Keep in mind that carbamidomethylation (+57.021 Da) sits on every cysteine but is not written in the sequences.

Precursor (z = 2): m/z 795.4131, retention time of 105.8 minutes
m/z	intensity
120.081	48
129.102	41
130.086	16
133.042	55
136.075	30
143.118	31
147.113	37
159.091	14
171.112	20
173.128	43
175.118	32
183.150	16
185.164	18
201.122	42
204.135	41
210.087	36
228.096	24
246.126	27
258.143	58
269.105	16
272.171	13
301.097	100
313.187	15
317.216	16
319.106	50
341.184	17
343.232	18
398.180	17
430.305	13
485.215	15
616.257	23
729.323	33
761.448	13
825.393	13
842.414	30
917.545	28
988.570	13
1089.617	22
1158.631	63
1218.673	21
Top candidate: ASCLPWNSMILIGK
Reliability: confident, 99%
Calculated mass: 1588.8106 Da
Matched intensity: 44%
Backbone bonds with an ion: 7 of 13
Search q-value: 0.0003
Organism: Rattus norvegicus
Observed mass: 1588.812 Da
Order not shown by the fragments: A1-C3, P5-N7, S8-I10
Assignments: 301.097 [b3-H2O]; 1158.631 [y10]; 133.042 [imm(C(cam))]; 319.106 [b3]; 204.135 [y2]; 129.102 [y1-H2O]; 147.113 [y1]; 616.257 [int(PWNSM)]; 398.180 [int(PWN)]; 317.216 [y3]; 130.086 [y1-NH3]; 485.215 [int(PWNS)]; 159.091 [imm(W)]; 430.305 [y4]; 761.448 [y7]

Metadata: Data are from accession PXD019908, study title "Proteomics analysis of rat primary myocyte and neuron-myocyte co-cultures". The sample analysed here came from Rattus norvegicus. The proteins were cleaved with trypsin. The mass spectrometer used for acquisition was Q Exactive.